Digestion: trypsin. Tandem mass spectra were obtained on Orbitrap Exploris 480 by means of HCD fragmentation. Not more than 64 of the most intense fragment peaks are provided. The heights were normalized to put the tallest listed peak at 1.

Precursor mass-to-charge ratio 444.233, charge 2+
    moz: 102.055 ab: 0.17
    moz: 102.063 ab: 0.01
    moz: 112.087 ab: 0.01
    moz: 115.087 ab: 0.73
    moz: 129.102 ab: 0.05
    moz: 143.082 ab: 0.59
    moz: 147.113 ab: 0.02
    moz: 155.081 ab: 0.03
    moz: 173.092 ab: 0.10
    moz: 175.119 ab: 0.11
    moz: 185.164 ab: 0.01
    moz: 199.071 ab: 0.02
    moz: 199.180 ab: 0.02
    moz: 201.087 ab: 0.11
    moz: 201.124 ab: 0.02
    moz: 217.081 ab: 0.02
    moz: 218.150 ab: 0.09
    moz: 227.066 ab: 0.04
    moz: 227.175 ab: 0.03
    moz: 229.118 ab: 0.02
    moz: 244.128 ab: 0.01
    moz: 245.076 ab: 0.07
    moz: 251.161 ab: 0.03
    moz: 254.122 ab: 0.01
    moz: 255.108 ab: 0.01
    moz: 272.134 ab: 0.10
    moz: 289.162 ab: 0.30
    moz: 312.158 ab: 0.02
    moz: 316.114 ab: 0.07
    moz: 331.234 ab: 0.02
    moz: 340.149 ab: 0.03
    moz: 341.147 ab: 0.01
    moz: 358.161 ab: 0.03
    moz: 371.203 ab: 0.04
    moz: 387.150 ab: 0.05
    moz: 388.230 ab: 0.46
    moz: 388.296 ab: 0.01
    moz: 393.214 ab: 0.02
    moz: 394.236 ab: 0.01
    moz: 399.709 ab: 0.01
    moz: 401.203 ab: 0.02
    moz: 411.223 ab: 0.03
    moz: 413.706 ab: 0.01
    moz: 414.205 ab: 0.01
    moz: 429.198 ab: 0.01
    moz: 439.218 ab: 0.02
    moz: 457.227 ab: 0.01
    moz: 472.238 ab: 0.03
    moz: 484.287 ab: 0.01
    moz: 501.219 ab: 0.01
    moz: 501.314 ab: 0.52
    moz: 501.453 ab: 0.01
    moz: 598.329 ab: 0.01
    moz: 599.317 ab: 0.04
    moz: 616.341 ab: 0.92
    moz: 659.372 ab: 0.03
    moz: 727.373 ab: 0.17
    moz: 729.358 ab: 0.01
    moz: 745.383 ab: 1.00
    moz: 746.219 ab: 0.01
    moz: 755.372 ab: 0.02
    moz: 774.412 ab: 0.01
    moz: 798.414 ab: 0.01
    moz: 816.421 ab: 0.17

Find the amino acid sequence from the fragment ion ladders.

Converting the precursor at m/z 444.233 (2+) to neutral mass gives 886.451 Da.

Take water plus a proton (19.018) as the start and read the y series from the C-terminus:
y1 175.119: +156.101 = R
y2 289.162: +114.043 = N
y3 388.230: +99.068 = V
y4 501.314: +113.084 = L/I
y5 616.341: +115.027 = D
y6 745.383: +129.042 = E
y7 816.421: +71.038 = A
Beyond the last y ion, up to the whole peptide (MH+): 71.04 = A

Series: b; read from: N-terminus; start: a proton (1.007):
b2 143.082: +142.075 = tentatively A + A
b4 387.150: +244.068 = a mass that would fit D + E

Assigned peptide AAEDLVNR, theoretical mass 886.451 Da. The masses do not tell L from I, so that choice is not read from the ladders.

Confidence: 99%
Peak assignments:
m/z 175.119: y1
m/z 289.162: y2
m/z 388.230: y3
m/z 501.314: y4
m/z 251.161: y4(2+)
m/z 616.341: y5
m/z 745.383: y6
m/z 816.421: y7
m/z 143.082: b2
m/z 387.150: b4
m/z 272.134: y2-NH3
m/z 371.203: y3-NH3
m/z 484.287: y4-NH3
m/z 598.329: y5-H2O
m/z 599.317: y5-NH3
m/z 727.373: y6-H2O
m/z 798.414: y7-H2O
m/z 399.709: y7-H2O(2+)
m/z 115.087: a2
m/z 244.128: a3
m/z 173.092: internal AE-CO
m/z 201.087: internal AE
m/z 201.124: internal DL-CO
m/z 217.081: internal ED-CO
m/z 227.066: internal ED-H2O
m/z 229.118: internal DL
m/z 245.076: internal ED
m/z 316.114: internal AED
m/z 340.149: internal EDL-H2O
m/z 358.161: internal EDL
m/z 429.198: internal AEDL
m/z 457.227: internal EDLV
m/z 102.055: E immonium
m/z 112.087: R-NH3 immonium